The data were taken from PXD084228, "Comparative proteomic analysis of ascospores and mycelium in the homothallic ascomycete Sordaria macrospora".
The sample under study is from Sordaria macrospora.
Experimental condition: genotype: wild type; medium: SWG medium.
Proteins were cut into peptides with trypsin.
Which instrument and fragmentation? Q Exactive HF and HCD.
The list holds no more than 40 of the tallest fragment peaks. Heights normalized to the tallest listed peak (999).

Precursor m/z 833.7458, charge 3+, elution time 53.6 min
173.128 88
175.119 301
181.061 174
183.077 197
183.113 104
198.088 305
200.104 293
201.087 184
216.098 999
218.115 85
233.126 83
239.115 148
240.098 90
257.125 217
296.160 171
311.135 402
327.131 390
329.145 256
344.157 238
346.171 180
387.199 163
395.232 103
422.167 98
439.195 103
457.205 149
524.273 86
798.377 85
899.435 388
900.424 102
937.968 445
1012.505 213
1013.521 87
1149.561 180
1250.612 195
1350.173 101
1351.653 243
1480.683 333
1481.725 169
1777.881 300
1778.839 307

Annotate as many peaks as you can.
175.119: y1; 387.199: y3; 798.377: y6; 899.435: y7; 1012.505: y8; 1149.561: y9; 1250.612: y10; 1351.653: y11; 1480.683: y12; 1777.881: y15; 937.968: y16++; 201.087: b2; 329.145: b3; 457.205: b4; 183.077: b2-H2O; 311.135: b3-H2O; 439.195: b4-H2O; 198.088: int(SQ-H2O); 216.098: int(SQ); 239.115: int(TH); 257.125: int(QQ); 296.160: int(PPT); 344.157: int(SQQ); 395.232: int(PPTV); 524.273: int(PPTVE)

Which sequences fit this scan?
(ac)-ASQQPAPPTVETTHLTYTFPDR (almost certain)

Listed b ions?
b2, b3 and b4.

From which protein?
ABC transporter domain-containing protein (SMACR_04489, A0A8S8ZZH6), residues 2 to 23.